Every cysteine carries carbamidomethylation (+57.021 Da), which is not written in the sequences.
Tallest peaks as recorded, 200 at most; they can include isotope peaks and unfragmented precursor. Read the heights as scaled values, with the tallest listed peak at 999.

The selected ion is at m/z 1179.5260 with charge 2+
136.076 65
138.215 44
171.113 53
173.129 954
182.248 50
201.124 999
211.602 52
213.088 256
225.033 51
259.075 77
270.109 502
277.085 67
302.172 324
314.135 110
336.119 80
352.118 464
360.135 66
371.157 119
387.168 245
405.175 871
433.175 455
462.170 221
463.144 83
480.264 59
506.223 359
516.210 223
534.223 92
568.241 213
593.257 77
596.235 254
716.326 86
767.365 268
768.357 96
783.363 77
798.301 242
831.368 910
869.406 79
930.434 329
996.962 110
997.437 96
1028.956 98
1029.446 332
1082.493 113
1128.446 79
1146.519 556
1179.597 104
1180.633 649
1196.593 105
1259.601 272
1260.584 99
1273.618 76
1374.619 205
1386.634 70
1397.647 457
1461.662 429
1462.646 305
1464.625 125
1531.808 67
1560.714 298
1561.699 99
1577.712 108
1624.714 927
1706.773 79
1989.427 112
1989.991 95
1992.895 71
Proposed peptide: TVTPDGYYSDLSEVHTLQM[Oxidation]EG - 0.99
Intensity explained: 61%
Bond coverage: 11 of 20
Source protein: Sortilin-related receptor (LOC113495973, A0A7E5VR08)
Protein positions: 2241-2261
Species: Trichoplusia ni
Precursor neutral mass: 2357.037 Da
Peptide ends: one end was not made by the enzyme
Annotated peaks: {"352.118": "y3", "593.257": "y5", "831.368": "y7", "930.434": "y8", "1146.519": "y10", "1259.601": "y11", "1374.619": "y12", "1461.662": "y13", "1624.714": "y14", "1028.956": "y18^2+", "201.124": "b2", "302.172": "b3", "462.170": "y4-H2O", "463.144": "y4-NH3", "767.365": "y7-CH4SO", "1560.714": "y14-CH4SO", "1992.895": "y18-CH4SO", "716.326": "b7-H2O", "173.129": "a2", "213.088": "internal-PD", "259.075": "internal-M[Oxidation]E-H2O", "270.109": "internal-PDG", "277.085": "internal-M[Oxidation]E", "314.135": "internal-TPD", "336.119": "internal-DGY", "371.157": "internal-TPDG", "433.175": "internal-PDGY", "596.235": "internal-PDGYY", "136.076": "imm(Y)"}

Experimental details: Organisms in this study: Spodoptera frugiperda and Trichoplusia ni. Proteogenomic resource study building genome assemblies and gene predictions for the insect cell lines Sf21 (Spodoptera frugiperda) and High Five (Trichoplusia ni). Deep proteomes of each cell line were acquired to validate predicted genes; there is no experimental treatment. Recorded for this sample: strain: High Five; material: cells; extract: tryptic peptides, high pH reversed-phase prefractionated; method: MaxQuant Andromeda peak list, HCD FTMS. Protein cleavage by trypsin. Fragment m/z values are singly charged equivalents where a charge could be assigned, and as recorded otherwise.